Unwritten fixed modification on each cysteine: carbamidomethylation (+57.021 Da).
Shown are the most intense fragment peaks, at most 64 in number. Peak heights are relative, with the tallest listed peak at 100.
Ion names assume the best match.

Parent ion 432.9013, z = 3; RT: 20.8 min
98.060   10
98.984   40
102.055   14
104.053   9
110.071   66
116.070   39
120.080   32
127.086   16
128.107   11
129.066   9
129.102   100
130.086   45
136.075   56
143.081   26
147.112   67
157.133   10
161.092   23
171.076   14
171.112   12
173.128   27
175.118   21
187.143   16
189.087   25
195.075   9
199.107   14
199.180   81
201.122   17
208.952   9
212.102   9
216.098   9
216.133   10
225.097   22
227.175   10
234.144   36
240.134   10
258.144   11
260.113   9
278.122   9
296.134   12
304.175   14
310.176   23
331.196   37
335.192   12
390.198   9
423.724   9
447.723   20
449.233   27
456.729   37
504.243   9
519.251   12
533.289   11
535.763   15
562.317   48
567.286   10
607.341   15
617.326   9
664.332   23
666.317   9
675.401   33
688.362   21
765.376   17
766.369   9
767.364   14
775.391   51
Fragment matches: y1 +K at 147.112 | y3 +NE at 390.198 | y4 +N at 504.243 | y5 +L at 617.326 | y6 +A at 688.362 | y7 +S at 775.391 | y8++ +H at 456.729 | y10++ +AS at 535.763 | b2 +LI at 227.175 | y1-H2O at 129.102 | y1-NH3 at 130.086 | y2-H2O at 258.144 | y8-H2O++ at 447.723 | b11-NH3++ at 567.286 | a2 at 199.180 | ASH-H2O internal at 278.122 | ASH internal at 296.134 | imm E at 102.055 | imm H at 110.071
Top hit: LIASHSALNNEK
Reliability: 0.99
Chemical formula: C55H93N17O19
Monoisotopic mass: 1295.6834 Da
Intensity explained: 41%
Cleavages seen: 8 of 11
From protein: Novel STAND NTPase 3 domain-containing protein (MEDL_68073, A0A8S3VNM8)
Organism: Mytilus edulis
Neutral mass: 1295.682 Da
Order taken from the database: A3-S4, N10-E11

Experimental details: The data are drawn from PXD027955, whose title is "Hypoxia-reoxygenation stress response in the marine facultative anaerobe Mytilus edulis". Sample source (organism): Mytilus edulis. The sample: material: digestive gland mitochondria; extract: phosphoprotein enrichment; treatment: normoxic control. Cleavage enzyme: trypsin. Note that the instrument was Q Exactive.